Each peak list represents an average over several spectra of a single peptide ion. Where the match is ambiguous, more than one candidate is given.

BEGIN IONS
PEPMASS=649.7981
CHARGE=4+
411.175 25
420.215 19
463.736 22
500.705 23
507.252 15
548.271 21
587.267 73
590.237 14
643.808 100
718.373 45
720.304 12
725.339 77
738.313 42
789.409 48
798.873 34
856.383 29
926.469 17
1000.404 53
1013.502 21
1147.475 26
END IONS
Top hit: IC[+57.0215]HPTEFDFYLC[+57.0215]SHAGIQGTSR
Estimated probability: 99%
Monoisotopic mass: 2595.1635 Da; Matched intensity: 100%; Cleavages seen: 13 of 21; Stretches of unproven order: I1-H3, P4-E6, G16-I17, G19-R22
Peak annotations: 411.175 [b3]; 420.215 [y4]; 463.736 [y9^2+]; 500.705 [b8^2+]; 507.252 [y10^2+]; 548.271 [y5]; 587.267 [y11^2+]; 590.237 [internal PTEFD]; 643.808 [y12^2+]; 718.373 [y7]; 720.304 [b6-18]; 725.339 [y13^2+]; 738.313 [b6]; 789.409 [y8]; 798.873 [y14^2+]; 856.383 [y15^2+]; 926.469 [y9]; 1000.404 [b8]; 1013.502 [y10]; 1147.475 [b9]

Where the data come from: The sample under study is from Zea mays. Precursors were fragmented using CID.